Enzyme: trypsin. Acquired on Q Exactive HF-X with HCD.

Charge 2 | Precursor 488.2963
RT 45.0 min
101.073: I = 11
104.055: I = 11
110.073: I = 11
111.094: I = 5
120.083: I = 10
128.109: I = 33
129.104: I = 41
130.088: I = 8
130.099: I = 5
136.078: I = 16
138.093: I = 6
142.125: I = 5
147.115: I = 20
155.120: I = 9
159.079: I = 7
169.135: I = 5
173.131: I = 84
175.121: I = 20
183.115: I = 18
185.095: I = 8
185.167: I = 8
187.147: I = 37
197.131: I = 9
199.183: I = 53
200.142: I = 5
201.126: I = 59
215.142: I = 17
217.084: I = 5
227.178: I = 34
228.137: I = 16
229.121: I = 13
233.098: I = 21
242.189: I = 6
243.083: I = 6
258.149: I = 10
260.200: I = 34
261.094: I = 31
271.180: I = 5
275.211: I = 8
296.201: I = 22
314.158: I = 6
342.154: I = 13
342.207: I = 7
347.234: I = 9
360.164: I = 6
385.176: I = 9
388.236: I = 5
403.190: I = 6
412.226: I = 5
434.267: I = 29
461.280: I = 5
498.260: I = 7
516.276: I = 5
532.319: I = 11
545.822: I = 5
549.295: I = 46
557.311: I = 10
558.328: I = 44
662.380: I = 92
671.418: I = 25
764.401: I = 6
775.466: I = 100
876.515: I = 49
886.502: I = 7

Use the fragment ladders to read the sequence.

The 2+ precursor at m/z 488.2963 corresponds to a neutral mass of 974.578 Da.

With water plus a proton (19.018) as the starting point, the y ladder from the C-terminus reads:
y1 147.115: +128.097 = K
y2 260.200: +113.085 = L/I
y3 347.234: +87.034 = S
y4 434.267: +87.033 = S
y5 549.295: +115.028 = D
y6 662.380: +113.085 = L/I
y7 775.466: +113.086 = L/I
y8 876.515: +101.049 = T
Step from the last y ion to MH+: 99.07 = V

The matching peptide is VTILDSSLK; 974.565 Da is its calculated mass. Caveat: nothing in these steps tells L from I.

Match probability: 0.99
Annotation:
147.115,y1
260.200,y2
347.234,y3
434.267,y4
549.295,y5
662.380,y6
775.466,y7
388.236,y7(2+)
876.515,y8
201.126,b2
129.104,y1-H2O
130.088,y1-NH3
242.189,y2-H2O
183.115,b2-H2O
296.201,b3-H2O
173.131,a2
187.147,internal TI-CO
197.131,internal TI-H2O
199.183,internal IL-CO
215.142,internal TI
227.178,internal IL
229.121,internal LD
342.207,internal ILD
403.190,internal LDSS